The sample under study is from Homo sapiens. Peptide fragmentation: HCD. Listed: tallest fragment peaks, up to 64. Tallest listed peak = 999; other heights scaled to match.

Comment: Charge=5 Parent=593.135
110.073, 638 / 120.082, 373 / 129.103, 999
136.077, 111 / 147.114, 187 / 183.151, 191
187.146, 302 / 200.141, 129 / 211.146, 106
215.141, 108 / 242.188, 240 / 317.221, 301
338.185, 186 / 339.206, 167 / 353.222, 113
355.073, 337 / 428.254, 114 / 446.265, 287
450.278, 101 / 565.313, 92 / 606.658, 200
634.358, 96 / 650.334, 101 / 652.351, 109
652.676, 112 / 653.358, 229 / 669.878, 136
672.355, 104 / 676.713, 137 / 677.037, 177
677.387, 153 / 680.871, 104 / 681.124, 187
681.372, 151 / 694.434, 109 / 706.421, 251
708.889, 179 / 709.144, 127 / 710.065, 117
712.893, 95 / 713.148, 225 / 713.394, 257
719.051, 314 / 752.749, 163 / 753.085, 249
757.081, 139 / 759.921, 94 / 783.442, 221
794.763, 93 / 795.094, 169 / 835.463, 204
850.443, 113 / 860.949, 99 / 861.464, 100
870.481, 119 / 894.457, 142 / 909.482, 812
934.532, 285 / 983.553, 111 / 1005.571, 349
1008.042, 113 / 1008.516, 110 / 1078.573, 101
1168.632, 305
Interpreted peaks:
110.073  imm. H
120.082  imm. F
129.103  y1-H2O
136.077  imm. Y
147.114  y1
183.151  PL-CO internal
211.146  PL internal
242.188  b2
317.221  y3
338.185  SLH internal
339.206  b6-NH3++
428.254  y4-H2O
446.265  y4
606.658  y17+++
652.351  y18+++
653.358  y11++
676.713  b19+++
694.434  b6
706.421  y6
719.051  y20+++
752.749  b21+++
753.085  b21+++ 13C
794.763  y22+++
795.094  y22+++ 13C
835.463  y7
860.949  y16++
909.482  y17++
934.532  y8
1005.571  y9
1168.632  y10
Sequence: IKPLQNLSLHPGSSALHYAVELFEGLK
Estimated confidence: almost certain, 99%
Lower-ranked matches: none
Elemental formula: C137H217N35O38 | Calculated mass: 2960.6124 Da | Explained intensity: 62% | Source protein: Branched-chain-amino-acid aminotransferase, cytosolic (BCAT1, P54687) | Protein positions: 73-99 | Measured neutral mass: 2960.639 Da | Order not fixed by the main ion series: I1-K2, P3-Q5, S8-L9, G12-L16, L22-F23, G25-L26